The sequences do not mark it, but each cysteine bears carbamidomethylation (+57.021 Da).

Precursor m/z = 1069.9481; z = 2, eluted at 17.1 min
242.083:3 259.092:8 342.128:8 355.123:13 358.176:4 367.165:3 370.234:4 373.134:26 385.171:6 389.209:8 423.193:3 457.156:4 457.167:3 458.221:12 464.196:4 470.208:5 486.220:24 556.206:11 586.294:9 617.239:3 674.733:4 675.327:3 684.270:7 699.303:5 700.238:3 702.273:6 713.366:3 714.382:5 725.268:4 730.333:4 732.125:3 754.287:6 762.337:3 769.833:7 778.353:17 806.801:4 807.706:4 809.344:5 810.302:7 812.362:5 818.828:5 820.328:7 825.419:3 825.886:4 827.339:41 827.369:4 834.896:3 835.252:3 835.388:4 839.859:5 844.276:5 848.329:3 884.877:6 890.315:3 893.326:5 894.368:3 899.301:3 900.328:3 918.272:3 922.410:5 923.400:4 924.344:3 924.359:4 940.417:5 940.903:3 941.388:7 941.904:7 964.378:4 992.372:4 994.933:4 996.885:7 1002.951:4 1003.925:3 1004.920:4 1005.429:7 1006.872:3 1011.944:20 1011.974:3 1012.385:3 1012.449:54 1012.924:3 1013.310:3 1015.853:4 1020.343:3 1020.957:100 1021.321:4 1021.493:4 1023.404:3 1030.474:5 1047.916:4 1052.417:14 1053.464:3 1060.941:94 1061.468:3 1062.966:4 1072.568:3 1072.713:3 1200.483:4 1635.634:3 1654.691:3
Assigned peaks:
m/z 389.209: y(3) +NQK
m/z 556.206: y(4) +S[Phospho]
m/z 684.270: y(5) +Q
m/z 812.362: y(6) +K
m/z 940.417: y(7) +Q
m/z 940.903: y(15)^2
m/z 1005.429: y(16)^2 +E
m/z 259.092: b(2) +EE
m/z 373.134: b(3) +N
m/z 486.220: b(4) +L
m/z 827.339: b(7) +PDE
m/z 941.388: b(8) +N
m/z 996.885: b(16)^2
m/z 586.294: y(5)-H3PO4
m/z 714.382: y(6)-H3PO4
m/z 922.410: y(7)-H2O
m/z 923.400: y(7)-NH3
m/z 1635.634: y(13)-H2O
m/z 778.353: y(13)-H3PO4^2
m/z 818.828: y(13)-NH3^2
m/z 834.896: y(14)-H3PO4^2
m/z 355.123: b(3)-H2O
m/z 809.344: b(7)-H2O
m/z 810.302: b(7)-NH3
m/z 924.359: b(8)-NH3
m/z 1052.417: b(9)-H2O
m/z 458.221: a(4)
m/z 1020.957: parent-H3PO4^2
m/z 1060.941: parent-H2O^2
m/z 342.128: int PDE
Interpretation: EENLPDENEEQKQS[Phospho]NQK (0.99)
Mods: phosphorylation on S14
Molecular formula: C82H132N25O40P
Mass error: +0.7 ppm
Share of listed intensity explained: 58%
Bonds covered: 12 of 16
Source protein: Golgi integral membrane protein 4 (GOLIM4, O00461)
Protein positions: 570-586
Precursor neutral mass: 2137.882 Da
Order not shown by the fragments: P5-E7, N15-Q16

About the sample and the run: The sample analysed here came from Homo sapiens. The enzyme used for digestion was trypsin. Note that the instrument was autoflex.